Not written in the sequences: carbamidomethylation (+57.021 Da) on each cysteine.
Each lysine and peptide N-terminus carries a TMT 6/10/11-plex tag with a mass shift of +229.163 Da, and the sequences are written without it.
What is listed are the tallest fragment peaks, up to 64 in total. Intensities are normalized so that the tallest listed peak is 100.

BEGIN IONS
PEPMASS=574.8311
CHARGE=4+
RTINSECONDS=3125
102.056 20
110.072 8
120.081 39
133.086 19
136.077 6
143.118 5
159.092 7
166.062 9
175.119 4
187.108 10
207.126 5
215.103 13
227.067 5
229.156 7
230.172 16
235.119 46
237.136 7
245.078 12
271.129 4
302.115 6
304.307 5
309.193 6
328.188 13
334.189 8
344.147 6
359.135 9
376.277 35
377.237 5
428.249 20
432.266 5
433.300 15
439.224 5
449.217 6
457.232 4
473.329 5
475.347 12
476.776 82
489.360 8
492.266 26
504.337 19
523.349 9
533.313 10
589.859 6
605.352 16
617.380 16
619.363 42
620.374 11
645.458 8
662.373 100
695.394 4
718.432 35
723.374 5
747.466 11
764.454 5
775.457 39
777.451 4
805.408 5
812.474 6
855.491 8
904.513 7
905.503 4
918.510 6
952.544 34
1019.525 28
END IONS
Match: FDLGLEDVLIPHVDAGK (0.99)
Formula: C100[13C]8H172N22[15N]2O30
Error: +3.2 ppm
Share of listed intensity explained: 78%
Cleavages seen: 15 of 16
Protein: alpha-1,2-Mannosidase (Man1a2, D3ZR49)
Taxon: Rattus norvegicus
Fragment matches:
* 102.056 = Imm-E
* 110.072 = Imm-H
* 120.081 = Imm-F
* 187.108 = int DV-CO
* 207.126 = int PH-CO
* 215.103 = int DV
* 227.067 = int ED-H2O
* 230.172 = intact tag
* 235.119 = int PH
* 237.136 = int HV
* 245.078 = int ED
* 328.188 = int DVL
* 334.189 = int PHV
* 344.147 = int EDV
* 376.277 = y1+
* 377.237 = b1+
* 428.249 = y6++
* 433.300 = y2+
* 449.217 = int PHVD
* 457.232 = int LEDV
* 476.776 = y7++
* 492.266 = b2+
* 504.337 = y3+
* 533.313 = y8++
* 589.859 = y9++
* 605.352 = b3+
* 619.363 = y4+
* 662.373 = b4+
* 718.432 = y5+
* 747.466 = a5+
* 775.457 = b5+
* 855.491 = y6+
* 952.544 = y7+
* 1019.525 = b7+

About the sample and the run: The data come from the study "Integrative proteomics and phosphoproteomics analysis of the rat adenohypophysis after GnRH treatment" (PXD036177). Biological source: Rattus norvegicus. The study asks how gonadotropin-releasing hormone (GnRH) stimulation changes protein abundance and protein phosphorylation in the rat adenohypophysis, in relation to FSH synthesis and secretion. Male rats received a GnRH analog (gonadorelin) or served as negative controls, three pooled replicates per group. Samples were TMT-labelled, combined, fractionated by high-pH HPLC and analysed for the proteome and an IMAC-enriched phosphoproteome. Recorded for this sample: material: adenohypophysis; multiplexed conditions: negative control and GnRH (gonadorelin) treated. Digested with trypsin. Spectra were recorded on Q Exactive HF using HCD fragmentation.